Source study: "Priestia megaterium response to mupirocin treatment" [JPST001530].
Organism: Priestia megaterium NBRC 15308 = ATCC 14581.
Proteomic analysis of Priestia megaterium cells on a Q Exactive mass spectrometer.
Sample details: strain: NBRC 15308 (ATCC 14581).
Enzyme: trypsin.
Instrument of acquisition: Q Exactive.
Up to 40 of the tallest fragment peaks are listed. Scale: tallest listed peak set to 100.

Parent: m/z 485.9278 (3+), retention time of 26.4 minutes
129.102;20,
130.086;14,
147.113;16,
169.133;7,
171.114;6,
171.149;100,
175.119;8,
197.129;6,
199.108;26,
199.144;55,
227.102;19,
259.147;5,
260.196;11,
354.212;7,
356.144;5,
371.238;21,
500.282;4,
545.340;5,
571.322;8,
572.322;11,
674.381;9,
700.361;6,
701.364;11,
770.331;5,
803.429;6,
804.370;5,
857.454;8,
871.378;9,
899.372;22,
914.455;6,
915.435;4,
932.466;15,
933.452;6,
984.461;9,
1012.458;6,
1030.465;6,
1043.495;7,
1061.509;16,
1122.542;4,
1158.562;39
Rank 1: VVVPEEEEREIK - 0.99
Modified residues: none | Chemical formula: C63H106N16O23 | Calculated monoisotopic mass: 1454.7617 Da | Bonds covered: 9 of 11 | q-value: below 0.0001 | Protein's organism: Priestia megaterium | Observed mass: 1454.762 Da | Residues whose order the peaks leave open: R9-E10
Fragment assignments: 171.15 = a2, 199.14 = b2, 1158.56 = y9, 199.11 = int(PE-CO), 129.10 = y1-H2O, 227.10 = int(PE), 147.11 = y1, 1061.51 = y8, 932.47 = y7, 130.09 = y1-NH3, 260.20 = y2, 674.38 = y5, 1043.50 = y8-H2O, 169.13 = int(VP-CO), 914.46 = y7-H2O, 197.13 = int(VP), 803.43 = y6, 770.33 = int(PEEEER), 356.14 = int(PEE), 545.34 = y4, 915.44 = y7-NH3
Likely also present: LGVEAEPVR/2 at m/z 485.27, with 171.11 = b2, 175.12 = y1, 371.24 = y3, 500.28 = y4, 571.32 = y5, 700.36 = y6